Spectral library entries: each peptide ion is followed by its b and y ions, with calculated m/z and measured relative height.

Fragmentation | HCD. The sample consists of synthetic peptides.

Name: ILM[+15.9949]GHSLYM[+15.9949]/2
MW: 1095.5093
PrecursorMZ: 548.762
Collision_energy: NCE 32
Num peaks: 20
166.053 100 y1
227.175 21 b2
328.165 3 b6^2+
329.117 46 y2
374.211 2 b3
384.707 1 b7^2+
431.232 1 b4
435.678 1 y7^2+
442.201 2 y3
466.239 1 b8^2+
492.220 9 y8^2+
529.233 4 y4
568.291 8 b5
655.323 27 b6
666.292 7 y5
723.313 16 y6
768.407 21 b7
870.348 38 y7
931.471 15 b8
983.432 18 y8

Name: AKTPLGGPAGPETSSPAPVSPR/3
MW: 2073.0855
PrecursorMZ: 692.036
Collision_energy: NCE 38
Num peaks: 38
175.119 4 y1
200.139 13 b2
272.172 8 y2
278.166 23 y5^2+
301.187 6 b3
313.685 1 y6^2+
359.204 12 y3
362.211 5 y7^2+
397.232 1 b9^2+
398.240 1 b4
405.727 1 y8^2+
425.743 1 b10^2+
458.272 8 y4
511.324 2 b5
538.790 1 b12^2+
555.325 65 y5
568.345 1 b6
589.314 1 b13^2+
612.815 1 y12^2+
625.367 3 b7
626.362 18 y6
722.420 1 b8
723.415 100 y7
793.457 3 b9
810.447 22 y8
850.478 7 b10
897.479 17 y9
950.494 1 b21^2+
998.527 10 y10
1076.573 4 b12
1127.569 3 y11
1177.621 1 b13
1224.622 3 y12
1264.653 1 b14
1281.643 2 y13
1351.685 1 b15
1352.680 1 y14
1563.776 1 y17

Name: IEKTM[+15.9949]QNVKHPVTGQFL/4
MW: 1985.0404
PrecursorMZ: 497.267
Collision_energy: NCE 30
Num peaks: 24
132.102 100 y1
243.134 25 b2
279.170 39 y2
371.229 4 b3
431.210 4 b7^2+
441.568 3 b11^3+
472.277 5 b4
474.590 9 b12^3+
480.745 4 b8^2+
508.273 14 b13^3+
527.280 20 b14^3+
565.298 2 y5
569.966 48 b15^3+
613.322 18 b10^2+
618.989 8 b16^3+
661.848 4 b11^2+
711.382 42 b12^2+
747.371 4 b6
761.906 7 b13^2+
790.417 25 b14^2+
854.446 64 b15^2+
861.413 4 b7
960.482 5 b8
1088.577 2 b9

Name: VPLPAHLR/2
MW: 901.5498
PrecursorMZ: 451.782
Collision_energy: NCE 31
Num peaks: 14
175.119 4 y1
197.128 21 b2
248.653 1 y4^2+
288.203 1 y2
297.180 33 y5^2+
310.213 4 b3
353.722 4 y6^2+
402.248 11 y7^2+
407.265 1 b4
425.262 4 y3
496.299 4 y4
593.352 100 y5
706.436 19 y6
803.489 13 y7

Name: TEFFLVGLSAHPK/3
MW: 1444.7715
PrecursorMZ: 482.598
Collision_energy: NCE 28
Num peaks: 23
147.113 5 y1
191.116 4 y3^2+
231.098 48 b2
244.166 24 y2
270.150 7 y5^2+
326.692 7 y6^2+
355.203 14 y7^2+
378.166 17 b3
381.224 9 y3
404.737 7 y8^2+
452.262 13 y4
461.279 8 y9^2+
525.234 20 b4
534.814 9 y10^2+
539.294 68 y5
608.348 31 y11^2+
638.318 21 b5
652.378 12 y6
672.869 4 y12^2+
709.399 100 y7
794.408 4 b7
808.468 29 y8
921.552 12 y9

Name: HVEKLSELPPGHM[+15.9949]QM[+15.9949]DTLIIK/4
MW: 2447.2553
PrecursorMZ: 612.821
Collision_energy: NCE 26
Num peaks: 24
147.113 22 y1
187.144 4 y3^2+
237.135 7 b2
260.197 10 y2
412.219 9 b7^2+
442.238 5 b12^3+
468.761 41 b8^2+
491.250 6 b13^3+
494.272 5 b4
504.923 34 y13^3+
562.788 4 y9^2+
621.291 4 b16^3+
654.973 14 b17^3+
659.828 9 y11^2+
662.854 5 b12^2+
702.440 3 y6
708.355 22 y12^2+
756.881 100 y13^2+
813.423 13 y14^2+
823.431 4 b7
936.515 11 b8
977.534 5 y8
1038.498 8 b18^2+
1095.040 4 b19^2+

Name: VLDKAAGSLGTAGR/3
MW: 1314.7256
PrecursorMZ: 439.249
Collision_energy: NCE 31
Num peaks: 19
175.119 14 y1
202.616 3 y4^2+
213.160 10 b2
232.140 9 y2
303.178 31 y3
404.225 21 y4
428.250 5 b9^2+
461.247 100 y5
494.780 8 y11^2+
552.294 10 y12^2+
574.331 6 y6
598.356 3 b6
608.836 9 y13^2+
655.377 3 b7
661.363 6 y7
718.384 11 y8
742.409 21 b8
789.421 13 y9
860.458 13 y10

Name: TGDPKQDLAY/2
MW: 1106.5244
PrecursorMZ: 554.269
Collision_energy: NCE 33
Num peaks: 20
159.076 16 b2
182.081 100 y1
253.118 33 y2
274.103 28 b3
371.156 2 b4
371.672 17 b7^2+
417.721 2 y7^2+
428.214 10 b8^2+
463.733 1 b9^2+
481.229 1 y4
499.251 3 b5
609.288 4 y5
627.310 6 b6
737.383 2 y6
742.337 54 b7
834.436 15 y7
855.421 32 b8
926.458 17 b9
949.463 1 y8
1006.484 1 y9

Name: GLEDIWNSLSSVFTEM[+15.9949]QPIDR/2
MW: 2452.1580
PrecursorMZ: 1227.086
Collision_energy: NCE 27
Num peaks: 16
175.119 35 y1
290.146 21 y2
415.182 13 b4
500.283 80 y4
628.341 24 y5
775.377 22 y6
904.419 20 y7
1005.467 44 y8
1152.535 100 y9
1251.604 28 y10
1301.637 25 b12
1338.636 40 y11
1425.668 83 y12
1538.752 22 y13
1625.784 19 y14
1925.906 19 y16

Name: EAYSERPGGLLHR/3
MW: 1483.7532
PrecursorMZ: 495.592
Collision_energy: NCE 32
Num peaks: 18
156.593 1 y2^2+
175.119 11 y1
201.087 4 b2
213.135 1 y3^2+
269.677 1 y4^2+
298.187 1 y5^2+
312.178 4 y2
375.224 2 y7^2+
425.262 4 y3
453.275 12 y8^2+
517.796 21 y9^2+
538.346 1 y4
561.312 100 y10^2+
595.367 1 y5
642.844 46 y11^2+
652.389 2 y6
678.363 8 y12^2+
749.442 10 y7

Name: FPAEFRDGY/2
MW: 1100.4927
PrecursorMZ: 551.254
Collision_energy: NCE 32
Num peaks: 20
182.081 5 y1
239.103 2 y2
245.128 10 b2
316.166 3 b3
329.153 1 y5^2+
354.130 1 y3
374.692 1 b6^2+
429.193 1 y7^2+
432.206 1 b7^2+
445.208 2 b4
460.717 1 b8^2+
477.719 100 y8^2+
510.231 3 y4
657.299 26 y5
748.378 1 b6
786.342 36 y6
857.379 83 y7
863.405 1 b7
920.426 1 b8
954.432 27 y8

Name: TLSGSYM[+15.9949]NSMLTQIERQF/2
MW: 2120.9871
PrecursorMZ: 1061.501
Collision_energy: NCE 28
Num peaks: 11
215.139 28 b2
450.246 45 y3
579.289 66 y4
692.373 56 y5
820.431 46 y6
921.479 100 y7
1034.563 56 y8
1165.603 43 y9
1252.635 53 y10
1366.678 38 y11
1513.714 23 y12

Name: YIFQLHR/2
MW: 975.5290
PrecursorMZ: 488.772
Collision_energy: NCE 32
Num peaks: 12
175.119 12 y1
277.155 13 b2
312.178 9 y2
350.698 12 y5^2+
407.240 4 y6^2+
424.223 1 b3
425.262 15 y3
552.282 1 b4
553.320 21 y4
665.366 2 b5
700.389 100 y5
813.473 10 y6